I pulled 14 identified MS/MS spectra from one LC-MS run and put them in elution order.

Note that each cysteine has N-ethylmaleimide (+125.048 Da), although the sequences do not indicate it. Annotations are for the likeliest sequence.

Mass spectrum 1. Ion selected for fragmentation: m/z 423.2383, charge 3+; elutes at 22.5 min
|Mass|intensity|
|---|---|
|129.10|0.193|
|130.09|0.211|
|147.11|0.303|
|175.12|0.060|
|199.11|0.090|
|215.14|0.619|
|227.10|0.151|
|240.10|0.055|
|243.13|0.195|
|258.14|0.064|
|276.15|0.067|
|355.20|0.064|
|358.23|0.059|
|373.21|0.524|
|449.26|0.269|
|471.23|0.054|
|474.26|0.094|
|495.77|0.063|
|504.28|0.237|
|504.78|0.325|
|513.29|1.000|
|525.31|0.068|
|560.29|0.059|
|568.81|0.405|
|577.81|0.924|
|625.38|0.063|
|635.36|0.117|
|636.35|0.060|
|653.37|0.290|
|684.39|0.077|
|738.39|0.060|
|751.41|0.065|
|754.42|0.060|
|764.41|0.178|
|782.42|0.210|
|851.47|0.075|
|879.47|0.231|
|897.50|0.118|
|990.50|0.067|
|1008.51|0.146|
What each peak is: 147.11 (y1 +K); 276.15 (y2 +E); 373.21 (y3 +P); 474.26 (y4 +T); 684.39 (y6 +PL); 449.26 (y8(2+) +GR); 513.29 (y9(2+) +Q); 577.81 (y10(2+) +E); 243.13 (b2 +LE); 129.10 (y1-H2O); 130.09 (y1-NH3); 258.14 (y2-H2O); 355.20 (y3-H2O); 504.28 (y9-H2O(2+)); 504.78 (y9-NH3(2+)); 568.81 (y10-H2O(2+)); 215.14 (a2); 199.11 (TP internal); 227.10 (PE internal); 471.23 (EQGR internal)
Proposed peptides:
#1 LEQGRPLTPEK: very high, 99%
Modified residues: none; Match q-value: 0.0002

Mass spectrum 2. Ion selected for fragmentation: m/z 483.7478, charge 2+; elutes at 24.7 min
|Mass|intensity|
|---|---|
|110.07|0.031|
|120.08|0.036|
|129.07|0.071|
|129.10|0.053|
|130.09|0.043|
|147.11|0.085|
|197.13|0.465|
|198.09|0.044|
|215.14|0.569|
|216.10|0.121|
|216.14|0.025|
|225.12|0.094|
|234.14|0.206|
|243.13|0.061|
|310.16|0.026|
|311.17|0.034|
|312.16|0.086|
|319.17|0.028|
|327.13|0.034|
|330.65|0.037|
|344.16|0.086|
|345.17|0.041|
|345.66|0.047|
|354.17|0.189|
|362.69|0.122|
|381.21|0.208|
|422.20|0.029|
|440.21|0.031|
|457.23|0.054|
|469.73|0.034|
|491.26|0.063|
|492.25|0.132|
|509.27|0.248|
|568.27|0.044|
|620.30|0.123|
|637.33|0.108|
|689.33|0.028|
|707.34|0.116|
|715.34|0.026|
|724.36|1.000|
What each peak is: 147.11 (y1 +K); 234.14 (y2 +S); 381.21 (y3 +F); 509.27 (y4 +Q); 637.33 (y5 +Q); 319.17 (y5(2+)); 724.36 (y6 +S); 362.69 (y6(2+)); 243.13 (b2 +EI); 129.10 (y1-H2O); 130.09 (y1-NH3); 216.14 (y2-H2O); 491.26 (y4-H2O); 492.25 (y4-NH3); 620.30 (y5-NH3); 310.16 (y5-H2O(2+)); 707.34 (y6-NH3); 354.17 (y6-NH3(2+)); 225.12 (b2-H2O); 312.16 (b3-H2O); 440.21 (b4-H2O); 568.27 (b5-H2O); 715.34 (b6-H2O); 215.14 (a2); 198.09 (SQ-H2O internal); 216.10 (SQ internal); 344.16 (SQQ internal); 120.08 (imm F)
Proposed peptides:
#1 EISQQFSK: very high, 99%
Modified residues: none; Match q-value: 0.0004

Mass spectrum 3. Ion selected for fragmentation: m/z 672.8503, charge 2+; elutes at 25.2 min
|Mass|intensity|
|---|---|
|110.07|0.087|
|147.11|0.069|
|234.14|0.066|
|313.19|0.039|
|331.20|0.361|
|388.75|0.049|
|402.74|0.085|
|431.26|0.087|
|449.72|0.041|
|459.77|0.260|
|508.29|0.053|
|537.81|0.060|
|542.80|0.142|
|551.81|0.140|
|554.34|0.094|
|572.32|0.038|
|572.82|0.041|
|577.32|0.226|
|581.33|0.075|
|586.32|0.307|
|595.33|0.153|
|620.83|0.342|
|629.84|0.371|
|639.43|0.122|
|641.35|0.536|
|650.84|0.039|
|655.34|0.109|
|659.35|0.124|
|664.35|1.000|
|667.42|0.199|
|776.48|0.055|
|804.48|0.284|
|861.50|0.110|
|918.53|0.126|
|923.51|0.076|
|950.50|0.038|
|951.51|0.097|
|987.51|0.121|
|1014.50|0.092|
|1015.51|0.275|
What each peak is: 147.11 (y1 +K); 234.14 (y2 +S); 331.20 (y3 +P); 1014.50 (b9); 313.19 (y3-H2O); 449.72 (b8-NH3(2+)); 950.50 (b9-CH4SO); 664.35 (p-NH3(2+))
Proposed peptides:
#1 ERPQAM(ox)VSVPSK: high, 90%
Modified residues: oxidation on M6; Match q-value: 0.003; Protein's organism: Rhodotorula toruloides

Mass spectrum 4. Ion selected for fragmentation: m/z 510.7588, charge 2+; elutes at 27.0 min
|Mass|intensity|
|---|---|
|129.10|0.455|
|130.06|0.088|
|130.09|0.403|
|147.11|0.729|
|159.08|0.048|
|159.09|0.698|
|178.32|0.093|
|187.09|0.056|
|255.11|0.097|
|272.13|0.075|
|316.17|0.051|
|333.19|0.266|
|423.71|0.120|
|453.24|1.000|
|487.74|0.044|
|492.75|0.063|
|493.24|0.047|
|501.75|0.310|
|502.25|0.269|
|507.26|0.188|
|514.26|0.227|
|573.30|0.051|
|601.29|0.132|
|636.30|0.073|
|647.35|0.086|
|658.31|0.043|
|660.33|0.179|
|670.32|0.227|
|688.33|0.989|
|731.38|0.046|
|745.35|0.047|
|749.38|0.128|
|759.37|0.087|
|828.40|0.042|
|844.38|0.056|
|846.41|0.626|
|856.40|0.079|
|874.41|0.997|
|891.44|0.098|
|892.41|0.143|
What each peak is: 147.11 (y1 +K); 333.19 (y2 +W); 507.26 (y4 +SS); 636.30 (y5 +E); 749.38 (y6 +L); 453.24 (y7(2+) +R); 272.13 (b2 +DR); 514.26 (b4 +LE); 601.29 (b5 +S); 688.33 (b6 +S); 874.41 (b7 +W); 129.10 (y1-H2O); 130.09 (y1-NH3); 316.17 (y2-NH3); 255.11 (b2-NH3); 670.32 (b6-H2O); 856.40 (b7-H2O); 573.30 (a5); 660.33 (a6); 846.41 (a7); 501.75 (p-H2O(2+)); 502.25 (p-NH3(2+)); 159.09 (imm W)
Proposed peptides:
#1 DRLESSWK: very high, 99%
Modified residues: none; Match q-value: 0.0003; Protein's organism: Rhodotorula toruloides

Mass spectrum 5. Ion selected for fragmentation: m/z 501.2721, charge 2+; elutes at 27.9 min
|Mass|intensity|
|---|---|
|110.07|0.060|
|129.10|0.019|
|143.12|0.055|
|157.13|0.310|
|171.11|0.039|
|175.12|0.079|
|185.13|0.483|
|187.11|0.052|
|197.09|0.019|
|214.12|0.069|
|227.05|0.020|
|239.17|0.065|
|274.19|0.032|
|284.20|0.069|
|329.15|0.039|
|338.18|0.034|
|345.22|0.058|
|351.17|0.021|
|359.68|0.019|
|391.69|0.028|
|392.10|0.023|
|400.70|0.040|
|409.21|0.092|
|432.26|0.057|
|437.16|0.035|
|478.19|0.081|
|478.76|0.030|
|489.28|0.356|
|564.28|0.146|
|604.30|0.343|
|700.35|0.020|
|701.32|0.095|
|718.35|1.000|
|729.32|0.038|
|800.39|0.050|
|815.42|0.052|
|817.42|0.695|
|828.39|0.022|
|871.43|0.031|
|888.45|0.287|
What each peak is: 175.12 (y1 +R); 274.19 (y2 +V); 345.22 (y3 +A); 432.26 (y4 +S); 489.28 (y5 +G); 604.30 (y6 +D); 718.35 (y7 +N); 359.68 (y7(2+)); 817.42 (y8 +V); 409.21 (y8(2+)); 888.45 (y9 +A); 185.13 (b2 +LA); 284.20 (b3 +V); 701.32 (y7-NH3); 800.39 (y8-NH3); 400.70 (y8-NH3(2+)); 871.43 (y9-NH3); 157.13 (a2); 143.12 (AV-CO internal); 171.11 (AV internal); 214.12 (VN internal); 329.15 (VND internal)
Proposed peptides:
#1 LAVNDGSAVR: very high, 99%
Modified residues: none; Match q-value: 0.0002

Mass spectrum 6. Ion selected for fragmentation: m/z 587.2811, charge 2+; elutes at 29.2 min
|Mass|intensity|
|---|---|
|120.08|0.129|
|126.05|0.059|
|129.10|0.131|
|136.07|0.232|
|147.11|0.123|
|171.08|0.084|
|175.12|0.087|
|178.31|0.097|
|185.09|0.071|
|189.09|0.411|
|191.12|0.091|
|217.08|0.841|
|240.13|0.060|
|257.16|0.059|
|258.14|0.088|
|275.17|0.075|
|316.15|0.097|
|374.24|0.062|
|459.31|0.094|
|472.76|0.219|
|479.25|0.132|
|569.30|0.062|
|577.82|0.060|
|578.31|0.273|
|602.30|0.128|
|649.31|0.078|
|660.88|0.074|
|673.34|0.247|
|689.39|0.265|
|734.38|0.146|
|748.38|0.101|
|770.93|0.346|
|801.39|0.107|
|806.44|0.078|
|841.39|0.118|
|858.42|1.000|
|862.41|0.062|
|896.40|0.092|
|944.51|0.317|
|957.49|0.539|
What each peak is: 147.11 (y1 +K); 275.17 (y2 +Q); 374.24 (y3 +V); 602.30 (y4 +C); 673.34 (y5 +A); 801.39 (y6 +Q); 858.42 (y7 +G); 957.49 (y8 +V); 479.25 (y8(2+)); 217.08 (b2 +SE); 316.15 (b3 +V); 129.10 (y1-H2O); 257.16 (y2-H2O); 258.14 (y2-NH3); 841.39 (y7-NH3); 189.09 (a2)
Proposed peptides:
#1 SEVGQACVQK: very high, 99%
Modified residues: only the fixed ones; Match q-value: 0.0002

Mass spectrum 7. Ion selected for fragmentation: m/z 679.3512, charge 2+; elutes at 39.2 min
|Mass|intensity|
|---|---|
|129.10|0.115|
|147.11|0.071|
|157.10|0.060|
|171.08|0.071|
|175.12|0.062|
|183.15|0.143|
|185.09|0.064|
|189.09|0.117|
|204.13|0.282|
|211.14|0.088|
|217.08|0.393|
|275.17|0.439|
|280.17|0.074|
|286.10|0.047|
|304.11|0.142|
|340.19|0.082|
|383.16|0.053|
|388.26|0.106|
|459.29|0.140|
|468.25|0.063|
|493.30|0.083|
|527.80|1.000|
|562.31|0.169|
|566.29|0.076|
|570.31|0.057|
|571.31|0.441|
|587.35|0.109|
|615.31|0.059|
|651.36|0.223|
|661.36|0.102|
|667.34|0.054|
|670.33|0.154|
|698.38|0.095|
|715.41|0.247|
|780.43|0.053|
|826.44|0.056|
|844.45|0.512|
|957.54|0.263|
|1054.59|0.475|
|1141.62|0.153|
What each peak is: 147.11 (y1 +K); 204.13 (y2 +G); 275.17 (y3 +A); 388.26 (y4 +I); 459.29 (y5 +A); 587.35 (y6 +Q); 715.41 (y7 +Q); 844.45 (y8 +E); 957.54 (y9 +L); 1054.59 (y10 +P); 527.80 (y10(2+)); 1141.62 (y11 +S); 571.31 (y11(2+)); 217.08 (b2 +TD); 304.11 (b3 +S); 129.10 (y1-H2O); 698.38 (y7-NH3); 826.44 (y8-H2O); 562.31 (y11-H2O(2+)); 286.10 (b3-H2O); 383.16 (b4-H2O); 189.09 (a2); 157.10 (SP-CO internal); 183.15 (PL-CO internal); 185.09 (SP internal); 211.14 (PL internal); 340.19 (PLE internal); 468.25 (PLEQ internal); 667.34 (PLEQQA internal)
Proposed peptides:
#1 TDSPLEQQAIAGK: very high, 99%
Modified residues: none; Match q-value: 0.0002; Protein's organism: Rhodotorula toruloides

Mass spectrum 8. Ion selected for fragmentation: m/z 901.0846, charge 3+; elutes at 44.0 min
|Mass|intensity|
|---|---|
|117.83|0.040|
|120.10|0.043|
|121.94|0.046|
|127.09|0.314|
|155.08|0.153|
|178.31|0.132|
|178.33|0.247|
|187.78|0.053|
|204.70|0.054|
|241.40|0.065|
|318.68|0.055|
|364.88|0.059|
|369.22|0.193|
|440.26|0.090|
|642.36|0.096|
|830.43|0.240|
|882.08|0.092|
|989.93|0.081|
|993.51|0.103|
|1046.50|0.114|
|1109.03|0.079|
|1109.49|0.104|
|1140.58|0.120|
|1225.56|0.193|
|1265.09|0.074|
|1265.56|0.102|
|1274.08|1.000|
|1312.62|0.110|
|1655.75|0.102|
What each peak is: 369.22 (y3 +PPR); 440.26 (y4 +A); 642.36 (y6 +TT); 830.43 (y8 +ST); 993.51 (y9 +Y); 1140.58 (y10 +F); 1312.62 (y12 +GD); 1655.75 (y16); 1225.56 (y22(2+)); 1274.08 (y23(2+) +P); 882.08 (y24(3+) +P); 155.08 (b2 +GP); 1109.49 (y20-NH3(2+)); 1265.09 (y23-H2O(2+)); 1265.56 (y23-NH3(2+)); 127.09 (a2)
Proposed peptides:
#1 GPPSQQQWHGQSAGDFYSTTTAPPR: high, 90%
Modified residues: none; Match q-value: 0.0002; Protein's organism: Rhodotorula toruloides

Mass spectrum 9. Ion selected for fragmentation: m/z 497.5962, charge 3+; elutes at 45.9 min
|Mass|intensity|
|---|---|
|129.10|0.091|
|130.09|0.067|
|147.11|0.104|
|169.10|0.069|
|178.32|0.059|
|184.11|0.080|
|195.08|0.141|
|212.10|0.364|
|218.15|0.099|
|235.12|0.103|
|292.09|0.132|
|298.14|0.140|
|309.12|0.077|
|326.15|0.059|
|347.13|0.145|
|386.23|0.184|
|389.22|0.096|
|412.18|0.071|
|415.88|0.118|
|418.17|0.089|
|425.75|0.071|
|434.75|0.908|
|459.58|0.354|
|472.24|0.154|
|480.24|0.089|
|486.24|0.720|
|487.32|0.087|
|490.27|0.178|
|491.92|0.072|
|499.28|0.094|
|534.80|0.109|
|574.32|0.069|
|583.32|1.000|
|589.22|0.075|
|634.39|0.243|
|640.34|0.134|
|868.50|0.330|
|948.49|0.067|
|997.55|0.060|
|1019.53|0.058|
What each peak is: 147.11 (y1 +K); 218.15 (y2 +A); 487.32 (y5 +GLV); 634.39 (y6 +F); 386.23 (y7(2+) +H); 868.50 (y8 +P); 434.75 (y8(2+)); 997.55 (y9 +E); 499.28 (y9(2+)); 534.80 (y10(2+) +A); 583.32 (y11(2+) +P); 389.22 (y11(3+)); 640.34 (y12(2+) +N); 459.58 (y13(3+) +P); 212.10 (b2 +NP); 326.15 (b3 +N); 129.10 (y1-H2O); 130.09 (y1-NH3); 490.27 (y9-H2O(2+)); 574.32 (y11-H2O(2+)); 195.08 (b2-NH3); 309.12 (b3-NH3); 184.11 (a2); 491.92 (p-NH3(3+)); 169.10 (PA internal); 235.12 (PH internal); 298.14 (PAE internal)
Proposed peptides:
#1 NPNPAEPHFGLVAK: very high, 99%
Modified residues: none; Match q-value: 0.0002

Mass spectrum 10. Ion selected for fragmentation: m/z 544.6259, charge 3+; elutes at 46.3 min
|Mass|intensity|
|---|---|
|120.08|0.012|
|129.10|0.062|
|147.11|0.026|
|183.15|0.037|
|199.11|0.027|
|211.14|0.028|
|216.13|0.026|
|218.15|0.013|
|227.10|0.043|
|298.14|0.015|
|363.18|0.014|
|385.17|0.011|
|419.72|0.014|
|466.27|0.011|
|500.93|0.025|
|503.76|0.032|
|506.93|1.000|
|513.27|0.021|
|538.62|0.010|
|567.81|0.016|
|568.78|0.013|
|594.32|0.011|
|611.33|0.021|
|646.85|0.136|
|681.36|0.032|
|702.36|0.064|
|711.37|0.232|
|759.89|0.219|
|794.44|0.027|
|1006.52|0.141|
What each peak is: 147.11 (y1 +K); 218.15 (y2 +A); 466.27 (y4 +TF); 594.32 (y5 +Q); 681.36 (y6 +S); 794.44 (y7 +L); 1006.52 (y9 +PD); 503.76 (y9(2+)); 567.81 (y10(2+) +K); 611.33 (y11(2+) +S); 646.85 (y12(2+) +A); 711.37 (y13(2+) +E); 759.89 (y14(2+) +P); 506.93 (y14(3+)); 211.14 (b2 +LP); 419.72 (b8(2+)); 129.10 (y1-H2O); 702.36 (y13-H2O(2+)); 183.15 (a2); 538.62 (p-H2O(3+)); 199.11 (PE-CO internal); 216.13 (SK internal); 227.10 (PE internal); 298.14 (PEA internal); 385.17 (PEAS internal); 513.27 (PEASK internal); 120.08 (imm F)
Proposed peptides:
#1 LPEASKPDLSQTFAK: very high, 99%
Modified residues: none; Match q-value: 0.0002

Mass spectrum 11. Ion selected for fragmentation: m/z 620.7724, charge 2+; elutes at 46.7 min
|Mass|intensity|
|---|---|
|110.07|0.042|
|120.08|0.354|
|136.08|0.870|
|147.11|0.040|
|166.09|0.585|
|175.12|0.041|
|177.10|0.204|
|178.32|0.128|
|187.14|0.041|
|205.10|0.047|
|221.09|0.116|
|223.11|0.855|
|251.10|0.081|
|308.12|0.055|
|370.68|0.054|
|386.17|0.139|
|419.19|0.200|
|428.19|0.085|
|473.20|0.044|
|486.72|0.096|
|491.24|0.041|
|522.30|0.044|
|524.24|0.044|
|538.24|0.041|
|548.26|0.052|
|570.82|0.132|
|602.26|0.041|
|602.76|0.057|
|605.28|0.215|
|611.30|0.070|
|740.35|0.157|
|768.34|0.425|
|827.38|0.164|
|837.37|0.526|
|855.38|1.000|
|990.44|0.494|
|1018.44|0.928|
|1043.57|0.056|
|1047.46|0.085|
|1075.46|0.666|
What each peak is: 166.09 (y1 +F); 223.11 (y2 +G); 386.17 (y3 +Y); 473.20 (y4 +S); 491.24 (b5); 548.26 (b6 +G); 605.28 (b7 +G); 768.34 (b8 +Y); 855.38 (b9 +S); 428.19 (b9(2+)); 1018.44 (b10 +Y); 1075.46 (b11 +G); 538.24 (b11(2+)); 205.10 (y2-H2O); 837.37 (b9-H2O); 419.19 (b9-H2O(2+)); 740.35 (a8); 827.38 (a9); 990.44 (a10); 1047.46 (a11); 221.09 (GY internal); 251.10 (YS internal); 308.12 (GYS internal); 120.08 (imm F); 136.08 (imm Y)
Proposed peptides:
#1 RGYGGGGYSYGF: very high, 99%
Modified residues: none; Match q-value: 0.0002

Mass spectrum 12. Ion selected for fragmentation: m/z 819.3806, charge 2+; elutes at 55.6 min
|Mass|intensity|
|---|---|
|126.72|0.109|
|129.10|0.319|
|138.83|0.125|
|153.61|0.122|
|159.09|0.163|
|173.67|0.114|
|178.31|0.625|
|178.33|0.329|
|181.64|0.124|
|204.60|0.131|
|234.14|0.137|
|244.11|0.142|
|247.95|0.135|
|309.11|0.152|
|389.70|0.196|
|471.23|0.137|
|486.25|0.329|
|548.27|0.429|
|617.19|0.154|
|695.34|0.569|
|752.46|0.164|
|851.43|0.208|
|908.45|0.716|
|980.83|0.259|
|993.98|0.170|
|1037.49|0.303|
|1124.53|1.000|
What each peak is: 234.14 (y2 +SK); 548.27 (y6); 695.34 (y7 +F); 851.43 (y9 +GV); 908.45 (y10 +G); 1037.49 (y11 +E); 1124.53 (y12 +S); 129.10 (a2); 244.11 (GW internal); 159.09 (imm W)
Proposed peptides:
#1 GVGGGWSEGGVFGGAESK: high, 90%
Modified residues: none; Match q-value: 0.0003

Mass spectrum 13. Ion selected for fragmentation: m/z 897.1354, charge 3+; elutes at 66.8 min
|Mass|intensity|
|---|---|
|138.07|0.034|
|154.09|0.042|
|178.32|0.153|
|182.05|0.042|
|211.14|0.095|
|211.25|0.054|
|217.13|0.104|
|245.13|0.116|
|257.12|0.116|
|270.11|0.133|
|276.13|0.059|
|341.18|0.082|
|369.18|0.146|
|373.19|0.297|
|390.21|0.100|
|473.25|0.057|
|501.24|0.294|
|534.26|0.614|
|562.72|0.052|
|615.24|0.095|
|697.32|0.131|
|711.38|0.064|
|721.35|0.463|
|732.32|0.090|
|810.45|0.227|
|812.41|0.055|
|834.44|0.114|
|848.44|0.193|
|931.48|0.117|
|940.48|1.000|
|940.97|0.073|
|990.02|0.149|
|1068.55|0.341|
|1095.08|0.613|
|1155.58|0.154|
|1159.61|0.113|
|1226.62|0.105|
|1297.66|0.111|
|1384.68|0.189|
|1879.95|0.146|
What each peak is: 721.35 (y7); 834.44 (y8 +L); 1068.55 (y10 +PH); 1155.58 (y11 +S); 1226.62 (y12 +A); 1297.66 (y13 +A); 1384.68 (y14 +S); 848.44 (y17(2+) +PTL); 1879.95 (y19 +PS); 940.48 (y19(2+)); 990.02 (y20(2+) +V); 1095.08 (y22(2+) +PL); 245.13 (b2 +PF); 373.19 (b3 +Q); 501.24 (b4 +Q); 711.38 (b6 +PL); 810.45 (b7 +V); 931.48 (y19-H2O(2+)); 217.13 (a2); 473.25 (a4); 211.14 (PL internal); 257.12 (QQ internal); 276.13 (FQ internal)
Proposed peptides:
#1 PFQQPLVPSPTLSAASPHLPSSSTSR: very high, 99%
Modified residues: none; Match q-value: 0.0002

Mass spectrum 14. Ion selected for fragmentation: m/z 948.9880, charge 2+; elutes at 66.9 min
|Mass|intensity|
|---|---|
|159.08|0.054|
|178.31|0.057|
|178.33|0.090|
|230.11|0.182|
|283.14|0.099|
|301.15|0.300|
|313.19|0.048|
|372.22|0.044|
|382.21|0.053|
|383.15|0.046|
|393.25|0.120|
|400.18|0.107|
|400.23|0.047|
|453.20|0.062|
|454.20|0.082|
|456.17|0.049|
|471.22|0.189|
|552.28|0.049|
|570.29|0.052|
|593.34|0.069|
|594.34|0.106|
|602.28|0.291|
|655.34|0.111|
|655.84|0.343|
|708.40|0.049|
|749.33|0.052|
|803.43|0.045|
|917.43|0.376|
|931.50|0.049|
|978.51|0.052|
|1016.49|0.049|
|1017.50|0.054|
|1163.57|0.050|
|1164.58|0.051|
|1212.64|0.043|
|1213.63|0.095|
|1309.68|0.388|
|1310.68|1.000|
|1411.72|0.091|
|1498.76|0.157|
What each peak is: 602.28 (y6); 917.43 (y9 +PAF); 1016.49 (y10 +V); 1309.68 (y13 +PPV); 655.34 (y13(2+)); 159.08 (b2 +SA); 230.11 (b3 +A); 301.15 (b4 +A); 283.14 (b4-H2O); 382.21 (b5-H2O); 570.29 (b7-H2O); 393.25 (PPVV internal); 456.17 (PGDAD internal); 1017.50 (y10 M+1)
Proposed peptides:
#1 SAAAVSTPPVVPAFPGDADK: high, 90%
Modified residues: none; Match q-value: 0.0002; Protein's organism: Rhodotorula toruloides

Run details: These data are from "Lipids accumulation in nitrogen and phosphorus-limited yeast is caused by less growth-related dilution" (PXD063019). Organisms in this study: Yarrowia lipolytica and Rhodotorula toruloides. The study tests whether lipid accumulation in nitrogen- or phosphorus-limited oleaginous yeasts comes from higher lipid biosynthetic flux or from less dilution by growth, using 13C-glucose tracing and quantitative proteomics in Rhodotorula toruloides and Yarrowia lipolytica. These runs are label-free, absolute-quantification proteomics of R. toruloides lysate spiked with the UPS2 standard and fractionated by reverse-phase HPLC. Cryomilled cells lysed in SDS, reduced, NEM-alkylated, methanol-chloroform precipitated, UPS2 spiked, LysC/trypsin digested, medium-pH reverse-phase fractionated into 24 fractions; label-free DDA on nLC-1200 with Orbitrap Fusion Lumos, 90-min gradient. Recorded for this sample: strain: IFO0880; material: cells; method: label-free data-dependent acquisition, Orbitrap Fusion Lumos. Digestion enzyme: trypsin. Fragmentation method: HCD.